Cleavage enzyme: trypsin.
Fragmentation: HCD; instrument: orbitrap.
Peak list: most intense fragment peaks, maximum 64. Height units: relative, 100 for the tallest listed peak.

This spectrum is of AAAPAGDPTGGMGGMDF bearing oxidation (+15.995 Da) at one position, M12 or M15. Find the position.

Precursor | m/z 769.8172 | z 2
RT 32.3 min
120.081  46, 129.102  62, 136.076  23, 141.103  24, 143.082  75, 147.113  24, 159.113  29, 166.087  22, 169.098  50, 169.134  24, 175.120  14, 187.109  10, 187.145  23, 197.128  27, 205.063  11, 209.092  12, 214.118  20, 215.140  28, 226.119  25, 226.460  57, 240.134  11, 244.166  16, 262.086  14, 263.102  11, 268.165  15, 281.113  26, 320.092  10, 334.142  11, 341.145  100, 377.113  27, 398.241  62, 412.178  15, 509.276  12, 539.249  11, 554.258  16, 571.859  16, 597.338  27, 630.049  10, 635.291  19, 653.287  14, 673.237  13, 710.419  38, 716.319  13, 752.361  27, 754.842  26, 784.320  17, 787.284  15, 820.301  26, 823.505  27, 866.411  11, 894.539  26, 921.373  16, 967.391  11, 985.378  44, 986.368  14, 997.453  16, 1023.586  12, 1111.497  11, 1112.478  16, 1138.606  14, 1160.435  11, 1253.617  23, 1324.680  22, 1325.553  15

Evidence: b12 at 997.453 and b14 at 1111.497. Fits M15. Does not fit M12. The location is M15: AAAPAGDPTGGMGGM[+15.9949]DF.

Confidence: very likely, 90%
Lower-ranked matches: AAAPAGDPTGGM[+15.9949]GGMDF (long shot, 5%)
Peak assignments (top candidate):
- internal PAGD, 341.145
- b2, 143.082
- immonium F, 120.081
- y10, 985.378
- internal GGM[+15.9949]D, 377.113
- b9, 752.361
- y2, 281.113
- internal PAG, 226.119
- y1, 166.087
- b3, 214.118
- b12, 997.453
- b7, 554.258
- y8, 787.284
- internal GGM[+15.9949], 262.086
- y6, 673.237
- internal AAP, 240.134
- b14, 1111.497
- internal PAGDPT, 539.249
- y2-H2O, 263.102
- b11, 866.411
- internal GM[+15.9949]D, 320.092
Another precursor seems to contribute: LTADDEALLAQPGPK, 2+, precursor 769.90. Ions: y1 147.113, b2 215.140, y2 244.166, y4 398.241, y6 597.338, y7 710.419, y8 823.505, y9 894.539, y10 1023.586, y13 1324.680